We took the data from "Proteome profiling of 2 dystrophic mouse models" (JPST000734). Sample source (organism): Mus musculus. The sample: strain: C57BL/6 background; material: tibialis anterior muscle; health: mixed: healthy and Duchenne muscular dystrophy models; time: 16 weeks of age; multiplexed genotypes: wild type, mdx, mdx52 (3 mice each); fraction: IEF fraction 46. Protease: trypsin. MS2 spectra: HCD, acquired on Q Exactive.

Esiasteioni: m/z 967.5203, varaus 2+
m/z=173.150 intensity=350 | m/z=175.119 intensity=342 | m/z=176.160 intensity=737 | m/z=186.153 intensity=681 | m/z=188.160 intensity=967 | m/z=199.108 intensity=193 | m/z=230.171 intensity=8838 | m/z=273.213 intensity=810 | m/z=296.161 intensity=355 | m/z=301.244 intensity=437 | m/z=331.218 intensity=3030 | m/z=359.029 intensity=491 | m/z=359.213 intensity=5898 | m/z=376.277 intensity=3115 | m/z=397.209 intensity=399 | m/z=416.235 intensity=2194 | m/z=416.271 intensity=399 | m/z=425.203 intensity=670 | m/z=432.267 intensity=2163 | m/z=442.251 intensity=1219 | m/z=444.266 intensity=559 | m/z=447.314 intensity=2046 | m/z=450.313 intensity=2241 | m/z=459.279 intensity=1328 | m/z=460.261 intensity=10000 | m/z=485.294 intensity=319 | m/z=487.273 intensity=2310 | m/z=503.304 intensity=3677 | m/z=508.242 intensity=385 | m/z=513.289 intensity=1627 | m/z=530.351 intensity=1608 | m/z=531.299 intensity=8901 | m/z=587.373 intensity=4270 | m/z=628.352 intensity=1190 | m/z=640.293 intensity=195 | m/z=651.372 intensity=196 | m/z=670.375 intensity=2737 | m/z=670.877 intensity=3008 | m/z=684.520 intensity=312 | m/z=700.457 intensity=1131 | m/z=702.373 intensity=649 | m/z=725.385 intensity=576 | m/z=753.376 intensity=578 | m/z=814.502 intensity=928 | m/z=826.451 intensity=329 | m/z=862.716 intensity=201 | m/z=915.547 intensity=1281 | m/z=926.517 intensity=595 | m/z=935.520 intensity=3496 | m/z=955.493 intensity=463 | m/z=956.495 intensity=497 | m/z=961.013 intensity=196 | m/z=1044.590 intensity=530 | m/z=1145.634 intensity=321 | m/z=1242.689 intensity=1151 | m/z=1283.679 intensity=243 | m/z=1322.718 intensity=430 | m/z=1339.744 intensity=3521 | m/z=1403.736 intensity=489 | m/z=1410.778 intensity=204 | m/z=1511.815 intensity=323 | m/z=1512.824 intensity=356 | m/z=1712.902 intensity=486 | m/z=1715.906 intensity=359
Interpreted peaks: 199.108 = int PT, 230.171 = whole tag, 296.161 = int PPT, 331.218 = a1, 359.213 = b1, 376.277 = y1, 425.203 = int PPTE, 432.267 = a2, 442.251 = b2-H2O, 447.314 = y2, 460.261 = b2, 503.304 = a3, 513.289 = b3-H2O, 530.351 = y3-CH4SO, 531.299 = b3, 587.373 = y4-CH4SO, 628.352 = b4, 640.293 = int PPTETN, 651.372 = y4, 670.375 = y11-CH4SO++, 670.877 = y11-CH4SO++ 13C, 700.457 = y5-CH4SO, 702.373 = y11++, 814.502 = y6-CH4SO, 826.451 = b6, 915.547 = y7-CH4SO, 935.520 = prec-CH4SO++, 955.493 = b7, 956.495 = b7 13C, 1044.590 = y8-CH4SO, 1145.634 = y9-CH4SO, 1242.689 = y10-CH4SO, 1283.679 = b10, 1339.744 = y11-CH4SO, 1403.736 = y11, 1410.778 = y12-CH4SO
ID: (+229.16)-ETAPPTETNLGM(+15.99)AK(+229.16)
Conf.: 0.99
Alternative assignments: -
Explained intensity: 81%
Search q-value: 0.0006
Protein match: Microtubule-associated protein 4 (Map4, P27546)
Residues: 459-472